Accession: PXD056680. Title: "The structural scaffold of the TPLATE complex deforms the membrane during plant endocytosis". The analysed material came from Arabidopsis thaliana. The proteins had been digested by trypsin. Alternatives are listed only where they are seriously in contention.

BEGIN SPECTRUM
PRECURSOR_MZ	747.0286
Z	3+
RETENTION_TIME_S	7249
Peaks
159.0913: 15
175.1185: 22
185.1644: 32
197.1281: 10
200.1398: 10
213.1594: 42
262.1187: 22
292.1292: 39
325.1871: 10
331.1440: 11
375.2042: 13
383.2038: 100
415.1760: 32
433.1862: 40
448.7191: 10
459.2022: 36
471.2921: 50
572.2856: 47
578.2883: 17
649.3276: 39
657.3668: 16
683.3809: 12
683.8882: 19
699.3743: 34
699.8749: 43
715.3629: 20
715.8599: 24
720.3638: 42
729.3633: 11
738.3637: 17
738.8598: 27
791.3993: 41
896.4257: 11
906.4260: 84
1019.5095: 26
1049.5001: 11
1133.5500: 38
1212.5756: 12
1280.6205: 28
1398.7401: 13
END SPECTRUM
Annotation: y4+ at 471.2921; y5+ +W at 657.3668; y8+ +DNY at 1049.5001; y9+ +Y at 1212.5756; b2+ +(cam)-IC(cam) at 331.1440; b3+ +Q at 459.2022; b4+ +L at 572.2856; b6-H2O+ at 738.3637; b8-H2O+ at 896.4257; internal PVQ at 325.1871; imm. W at 159.0913
Best match: (cam)-IC(cam)QLPSASIYDNYWPVQK, probability 0.40; none of these, probability 0.60